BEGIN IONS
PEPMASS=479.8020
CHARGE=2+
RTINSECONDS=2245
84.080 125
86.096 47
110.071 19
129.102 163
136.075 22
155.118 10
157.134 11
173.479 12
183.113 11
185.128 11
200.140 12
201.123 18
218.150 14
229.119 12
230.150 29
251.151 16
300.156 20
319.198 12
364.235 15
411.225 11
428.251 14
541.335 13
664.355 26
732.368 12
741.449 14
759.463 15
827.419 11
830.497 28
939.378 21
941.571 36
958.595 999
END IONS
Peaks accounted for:
218.150: y2 +KA
319.198: y3 +T
759.463: y7
830.497: y8 +A
200.140: b2 +KA
428.251: b4 +ID
541.335: b5 +L
741.449: b7 +VT
201.123: y2-NH3
183.113: b2-NH3
411.225: b4-NH3
958.595: parent
84.080: imm(K-NH3)
86.096: imm(L/I)
Candidates:
#1 KAIDLVTKA	probable, 90%
Modifications: none
Formula: C43H79N11O13
Calculated mass: 957.5859 Da
Precursor error: +3.7 ppm
Organism: Homo sapiens
Neutral mass: 957.589 Da
Order taken from the database: I3-D4, K8-A9

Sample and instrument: The sample originates from Homo sapiens. Conditions of this sample: run type: fraction series; strain: SK-N-MC expressing HLA-A*02:01; material: cells; health: Ewing sarcoma; treatment: untreated; extract: HLA class I peptides (bb7.2 immunoprecipitation); fraction: 5. Data were acquired on peptides that had not been treated with a protease. Measured on Orbitrap Fusion.